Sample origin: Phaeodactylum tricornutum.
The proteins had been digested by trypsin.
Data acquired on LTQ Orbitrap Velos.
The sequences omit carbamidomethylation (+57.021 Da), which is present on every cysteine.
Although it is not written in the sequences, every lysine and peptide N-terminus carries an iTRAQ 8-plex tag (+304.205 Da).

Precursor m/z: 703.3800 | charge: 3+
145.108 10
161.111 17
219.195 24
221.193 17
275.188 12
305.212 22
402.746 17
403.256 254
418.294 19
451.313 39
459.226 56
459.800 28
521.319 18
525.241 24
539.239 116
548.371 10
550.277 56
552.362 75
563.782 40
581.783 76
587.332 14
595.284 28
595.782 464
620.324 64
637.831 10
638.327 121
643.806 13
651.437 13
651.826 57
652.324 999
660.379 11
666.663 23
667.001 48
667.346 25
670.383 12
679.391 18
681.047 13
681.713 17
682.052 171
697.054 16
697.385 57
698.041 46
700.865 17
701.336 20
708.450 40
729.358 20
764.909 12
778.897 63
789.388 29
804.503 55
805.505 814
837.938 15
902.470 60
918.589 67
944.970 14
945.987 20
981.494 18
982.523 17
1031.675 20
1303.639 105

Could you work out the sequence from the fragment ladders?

A precursor at m/z 703.3800 with charge 3+ means a neutral mass of 2107.118 Da.

Reading the y ions from the C-terminus, with water plus a proton (19.018) as the start:
y1 451.313: +432.295 = K(+304.21)
y2 552.362: +101.049 = T
y3 651.437: +99.075 = V
y4 708.450: +57.013 = G
y5 805.505: +97.055 = P
y6 918.589: +113.084 = L/I
y7 1031.675: +113.086 = L/I
Subtract the last y ion from the whole peptide (MH+): 1076.45 = a stretch of undetermined residues

Starting from a proton (1.007), the b series reads from the N-terminus:
b 652.324: +651.317 = a stretch of undetermined residues
b 789.388: +137.064 = H
b 1303.639: +514.251 = a stretch of undetermined residues

Joining the ladders at b 789.388 and y 1031.675: 288.07 = possibly C(+57.02) + Q (order not shown)

That gives (651.317 Da)H(288.07 Da)LLPGVTK; these steps do not settle the rest. L is written for L/I.

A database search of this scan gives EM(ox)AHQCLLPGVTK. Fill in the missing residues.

(itraq8)-EM(ox)A accounts for the 651.317 gap (calc. 651.320).
QC(cam) accounts for the 288.07 gap (calc. 288.089).
Total: 2107.138 Da calculated, 2107.118 Da from the precursor.

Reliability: 99%
Ion assignments:
652.32 b3
805.51 y5
595.78 b7²⁺
403.26 y5²⁺
682.05 precursor-CH4SO³⁺
539.24 b6²⁺
1303.64 b8
552.36 y2
918.59 y6
778.90 b11²⁺
697.39 precursor-H2O³⁺
459.23 b5²⁺
708.45 y4
451.31 y1
789.39 b4
459.80 y6²⁺
305.21 cleaved tag
729.36 b10²⁺
1031.68 y7
837.94 y12²⁺
651.44 y3
643.81 b8-NH3²⁺
660.38 y9²⁺